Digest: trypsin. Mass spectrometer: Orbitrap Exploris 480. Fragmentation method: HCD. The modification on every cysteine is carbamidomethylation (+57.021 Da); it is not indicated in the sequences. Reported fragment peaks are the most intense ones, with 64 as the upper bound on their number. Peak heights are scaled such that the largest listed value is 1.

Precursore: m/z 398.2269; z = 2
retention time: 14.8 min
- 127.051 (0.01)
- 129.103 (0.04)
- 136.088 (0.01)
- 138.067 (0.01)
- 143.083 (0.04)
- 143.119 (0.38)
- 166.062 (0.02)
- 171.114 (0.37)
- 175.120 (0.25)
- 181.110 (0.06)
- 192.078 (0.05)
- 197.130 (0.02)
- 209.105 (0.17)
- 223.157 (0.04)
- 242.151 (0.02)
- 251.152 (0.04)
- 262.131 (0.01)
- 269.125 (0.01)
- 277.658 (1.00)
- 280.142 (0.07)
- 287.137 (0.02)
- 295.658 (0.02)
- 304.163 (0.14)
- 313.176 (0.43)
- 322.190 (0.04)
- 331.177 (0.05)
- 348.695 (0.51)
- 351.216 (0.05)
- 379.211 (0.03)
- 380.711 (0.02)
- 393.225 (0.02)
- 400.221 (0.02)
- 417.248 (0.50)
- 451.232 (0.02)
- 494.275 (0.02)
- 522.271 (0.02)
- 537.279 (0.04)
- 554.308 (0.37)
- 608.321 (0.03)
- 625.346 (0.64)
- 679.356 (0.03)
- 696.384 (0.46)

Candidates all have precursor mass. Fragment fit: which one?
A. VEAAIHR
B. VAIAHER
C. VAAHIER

C; VAAHIER. b and y ion matches: 3 for A, 7 for B and 12 for C.

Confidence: 99%
Explained peaks: y_1+ (175.120), y_2+ (304.163), y_3+ (417.248), y_4+ (554.308), y_4++ (277.658), y_5+ (625.346), y_5++ (313.176), y_6+ (696.384), y_6++ (348.695), b_2+ (171.114), b_3+ (242.151), b_4+ (379.211), y_2-NH3+ (287.137), y_3-NH3+ (400.221), y_4-NH3+ (537.279), y_5-NH3+ (608.321), y_6-NH3+ (679.356), a_2+ (143.119), a_4+ (351.216), internal AA (143.083), internal AH-CO (181.110), internal AH (209.105), internal HI-CO (223.157), internal HI (251.152), internal AAH (280.142), internal AHI (322.190), internal AAHI (393.225), internal AHIE (451.232)